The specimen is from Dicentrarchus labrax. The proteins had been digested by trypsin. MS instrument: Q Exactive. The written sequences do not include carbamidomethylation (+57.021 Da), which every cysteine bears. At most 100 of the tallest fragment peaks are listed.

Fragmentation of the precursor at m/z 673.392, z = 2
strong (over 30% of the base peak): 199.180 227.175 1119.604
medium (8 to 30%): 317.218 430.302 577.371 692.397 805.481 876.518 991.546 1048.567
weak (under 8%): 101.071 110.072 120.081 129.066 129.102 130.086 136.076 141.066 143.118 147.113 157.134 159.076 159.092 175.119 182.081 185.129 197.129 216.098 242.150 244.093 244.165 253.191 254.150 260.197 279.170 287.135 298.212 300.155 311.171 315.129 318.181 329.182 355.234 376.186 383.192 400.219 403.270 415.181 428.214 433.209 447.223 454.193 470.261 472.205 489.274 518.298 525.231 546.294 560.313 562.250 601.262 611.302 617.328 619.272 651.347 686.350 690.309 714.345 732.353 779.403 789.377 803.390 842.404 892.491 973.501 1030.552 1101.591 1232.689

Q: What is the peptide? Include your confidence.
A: LLAGN[+0.9840]ALDFLGLK
Confidence: 0.99

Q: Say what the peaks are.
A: 199.180 is a2 | 227.175 is b2 | 1119.604 is y11 | 1048.567 is y10 | 805.481 is y7 | 577.371 is y5 | 876.518 is y8 | 692.397 is y6 | 317.218 is y3 | 430.302 is y4 | 991.546 is y9 | 157.134 is int LA-CO | 147.113 is y1 | 185.129 is int LA | 120.081 is F immonium | 298.212 is b3 | 129.102 is y1-H2O | 244.093 is int AGN[+0.9840] | 315.129 is int AGN[+0.9840]A | 130.086 is y1-NH3 | 242.150 is int LAG | 433.209 is int DFLG | 1232.689 is y12 | 129.066 is int AG | 101.071 is int AG-CO | 376.186 is int LDF | 1101.591 is y11-H2O | 260.197 is y2 | 300.155 is int N[+0.9840]AL | 318.181 is int FLG | 470.261 is b5 | 355.234 is b4 | 1030.552 is y10-H2O | 447.223 is int ALDF | 415.181 is int N[+0.9840]ALD

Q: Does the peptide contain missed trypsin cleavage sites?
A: It has none.

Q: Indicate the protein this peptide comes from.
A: 2-amino-3-carboxymuconate-6-semialdehyde decarboxylase (acmsd, A0A8C4F9M6), residues 319 to 331.

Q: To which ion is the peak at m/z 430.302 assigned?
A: m/z 430.302 is y4: the last 4 residues (LGLK), charge 1+.

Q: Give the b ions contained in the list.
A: b2, b3, b4 and b5.